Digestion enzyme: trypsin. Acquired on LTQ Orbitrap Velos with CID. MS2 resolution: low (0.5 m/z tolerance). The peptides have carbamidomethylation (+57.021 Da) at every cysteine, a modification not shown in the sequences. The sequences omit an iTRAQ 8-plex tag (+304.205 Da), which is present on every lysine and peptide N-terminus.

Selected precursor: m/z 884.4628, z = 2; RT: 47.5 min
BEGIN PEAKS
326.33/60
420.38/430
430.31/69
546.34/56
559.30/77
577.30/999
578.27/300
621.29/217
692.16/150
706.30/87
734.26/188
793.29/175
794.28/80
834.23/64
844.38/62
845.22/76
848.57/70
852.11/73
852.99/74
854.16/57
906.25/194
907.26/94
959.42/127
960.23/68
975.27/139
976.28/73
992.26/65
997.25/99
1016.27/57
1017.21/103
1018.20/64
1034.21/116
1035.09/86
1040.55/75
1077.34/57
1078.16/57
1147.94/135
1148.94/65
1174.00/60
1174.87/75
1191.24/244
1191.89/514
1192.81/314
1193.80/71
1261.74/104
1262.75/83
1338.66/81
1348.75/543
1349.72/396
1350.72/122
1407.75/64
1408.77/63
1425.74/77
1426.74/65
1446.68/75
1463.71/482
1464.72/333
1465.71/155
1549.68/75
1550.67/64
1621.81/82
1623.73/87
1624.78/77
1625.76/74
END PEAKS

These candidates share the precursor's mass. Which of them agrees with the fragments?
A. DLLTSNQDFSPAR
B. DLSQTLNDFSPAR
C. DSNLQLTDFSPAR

Selected: C, DSNLQLTDFSPAR. A count of matched b and y ions gives 9 for A, 9 for B and 16 for C.

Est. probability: 0.99
Ions assigned:
430.31: y4
577.30: y5
692.16: y6
793.29: y7
906.25: y8
1034.21: y9
1261.74: y11
1348.75: y12
420.38: b1
621.29: b3
734.26: b4
975.27: b6
1338.66: b9
1425.74: b10
559.30: y5-H2O
844.38: b5-H2O
845.22: b5-NH3
1407.75: b10-H2O
706.30: a4
578.27: y5 13C
794.28: y7 13C
907.26: y8 13C
976.28: b6 13C
1035.09: y9 13C
1262.75: y11 13C
1349.72: y12 13C
1426.74: b10 13C